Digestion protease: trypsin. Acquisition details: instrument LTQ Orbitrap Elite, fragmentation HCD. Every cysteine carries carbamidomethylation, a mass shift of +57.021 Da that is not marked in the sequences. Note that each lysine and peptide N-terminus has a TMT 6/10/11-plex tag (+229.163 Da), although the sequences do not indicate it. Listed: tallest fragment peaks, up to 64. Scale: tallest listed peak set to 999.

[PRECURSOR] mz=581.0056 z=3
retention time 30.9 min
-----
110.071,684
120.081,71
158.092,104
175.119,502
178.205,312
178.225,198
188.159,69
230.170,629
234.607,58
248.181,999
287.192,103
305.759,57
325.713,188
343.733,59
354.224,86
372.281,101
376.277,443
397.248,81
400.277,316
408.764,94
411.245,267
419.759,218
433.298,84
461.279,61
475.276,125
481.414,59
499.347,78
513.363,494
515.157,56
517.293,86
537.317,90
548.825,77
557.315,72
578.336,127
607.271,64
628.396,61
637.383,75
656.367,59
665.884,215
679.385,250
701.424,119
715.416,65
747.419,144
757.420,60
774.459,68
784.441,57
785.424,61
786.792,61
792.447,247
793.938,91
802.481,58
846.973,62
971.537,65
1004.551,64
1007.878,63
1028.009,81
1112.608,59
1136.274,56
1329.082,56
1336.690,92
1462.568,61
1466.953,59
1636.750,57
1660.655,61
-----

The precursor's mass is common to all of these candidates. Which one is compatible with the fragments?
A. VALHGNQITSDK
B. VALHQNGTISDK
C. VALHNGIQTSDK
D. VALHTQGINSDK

Answer: A
Ion matches (b and y): 9 for A, 6 for B, 7 for C and 5 for D.

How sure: very strong, 99%
Fragment ions: [(110.071, "Imm-H"), (230.170, "cleaved tag"), (513.363, "b3"), (376.277, "y1"), (400.277, "b2"), (411.245, "b6++"), (679.385, "y4"), (325.713, "b4++"), (578.336, "y3"), (475.276, "b7++"), (372.281, "a2"), (354.224, "b5++"), (774.459, "y5-H2O")]